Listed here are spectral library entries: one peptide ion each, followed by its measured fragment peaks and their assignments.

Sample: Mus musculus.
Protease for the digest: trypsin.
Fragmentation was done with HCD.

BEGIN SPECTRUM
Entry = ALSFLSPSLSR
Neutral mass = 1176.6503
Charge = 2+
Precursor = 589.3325
#m/e, Relative intensity, Ion
86.097, 100, immonium L/I
646.352, 90, y6
157.134, 78, a2
202.107, 74, 
120.081, 67, immonium F
559.319, 52, y5
759.437, 52, y7
123.117, 48, 
185.128, 44, b2
175.119, 37, y1
993.539, 36, y9
129.103, 31, 
207.113, 31, int SF-CO
84.081, 31, 
235.107, 29, int SF
346.149, 25, 
136.076, 24, 
389.250, 23, 
254.149, 22, b3-H2O
285.183, 22, 
288.203, 22, 
284.186, 21, 
485.287, 21, 
272.159, 21, b3
245.150, 20, 
284.682, 20, 
488.322, 20, 
147.113, 20, 
110.071, 17, 
906.507, 17, y8
201.123, 16, int LS
401.216, 14, b4-H2O
216.674, 14, 
227.138, 14, 
84.045, 14, 
348.193, 13, int LSF
130.086, 13, 
143.094, 12, 
145.050, 11, 
184.133, 11, 
173.128, 10, int LS-CO
373.223, 10, 
128.107, 10, 
325.722, 10, 
166.159, 9, 
233.165, 9, 
215.139, 9, 
102.055, 9, 
197.128, 8, 
426.272, 8, 
419.226, 8, b4
330.181, 7, int LSF-H2O
185.165, 7, 
101.071, 7, 
384.734, 7, 
280.164, 6, y5²⁺
389.192, 6, 
158.092, 6, y1-NH3
199.180, 6, 
187.143, 6, 
183.149, 6, 
141.066, 6, 
635.650, 6, 
602.313, 6, 
END SPECTRUM
Estimated confidence: 99%

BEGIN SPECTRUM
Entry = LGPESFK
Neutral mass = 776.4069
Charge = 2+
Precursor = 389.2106
#m/e, Relative intensity, Ion
86.097, 100, immonium L/I
120.081, 57, immonium F
371.180, 38, 
147.113, 35, y1
129.102, 32, y1-H2O
304.157, 23, y5²⁺
84.081, 21, immonium K-NH3
175.119, 20, 
74.061, 18, 
130.086, 18, y1-NH3
136.076, 17, 
70.066, 17, immonium P
233.165, 16, 
161.092, 15, 
72.081, 15, 
110.071, 14, 
223.063, 14, 
260.196, 12, 
129.055, 10, 
356.071, 10, 
145.050, 9, 
159.076, 8, 
84.045, 8, immonium E-H2O
171.112, 8, b2
170.081, 8, 
664.331, 8, y6
215.139, 8, 
162.091, 7, 
147.065, 7, 
189.088, 6, 
288.203, 6, 
143.117, 6, a2
244.166, 6, 
381.212, 6, y3
116.071, 6, 
195.039, 6, 
197.128, 6, 
299.061, 5, 
199.179, 5, 
201.123, 5, 
128.107, 5, 
499.288, 5, 
216.745, 5, 
188.091, 5, 
143.081, 5, 
254.966, 5, 
242.149, 4, 
247.155, 4, 
225.123, 4, 
158.093, 4, 
101.071, 4, 
102.055, 4, immonium E
516.314, 4, 
353.187, 4, 
607.306, 4, y5
159.113, 4, 
56.050, 4, 
328.189, 4, 
355.069, 4, 
227.103, 3, 
371.227, 3, 
629.396, 3, 
111.044, 3, 
229.119, 3, 
END SPECTRUM
Estimated confidence: 85%

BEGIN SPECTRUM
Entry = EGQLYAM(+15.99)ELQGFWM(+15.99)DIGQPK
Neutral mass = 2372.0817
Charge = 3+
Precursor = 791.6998
#m/e, Relative intensity, Ion
244.165, 100, y2
272.172, 93, 
297.118, 78, b3-H2O
315.129, 65, b3
990.479, 62, y8
1194.570, 62, y10
175.119, 60, 
657.357, 52, y6
804.401, 52, y7
429.245, 51, y4
547.256, 48, 
646.324, 46, 
1130.585, 42, 
1129.616, 41, 
542.332, 41, y5
228.134, 39, 
1037.551, 35, 
173.129, 33, 
215.138, 33, 
661.831, 32, 
661.325, 32, 
186.087, 29, 
926.469, 28, 
461.211, 28, int AM(+15.99)EL
229.118, 28, 
783.419, 27, 
348.120, 26, 
991.469, 26, 
261.124, 26, 
200.139, 26, 
201.124, 26, 
363.191, 25, 
645.290, 25, b6-NH3
809.361, 25, b7
1051.482, 25, b9
288.205, 24, 
1322.645, 24, y11
938.398, 24, b8
851.491, 24, 
774.417, 24, 
341.220, 24, 
644.295, 24, b6-H2O
740.390, 23, 
885.478, 23, 
861.394, 23, 
688.435, 23, 
923.429, 23, 
519.255, 22, 
1195.553, 22, 
814.428, 22, 
226.156, 22, y2-H2O
573.268, 22, b5-H2O
169.134, 21, 
243.135, 21, 
782.360, 21, 
628.313, 20, 
1083.628, 20, 
663.208, 20, 
495.740, 20, y8²⁺
227.138, 19, y2-NH3
922.500, 19, 
779.365, 19, 
618.332, 19, 
617.308, 18, 
END SPECTRUM
Estimated confidence: 99%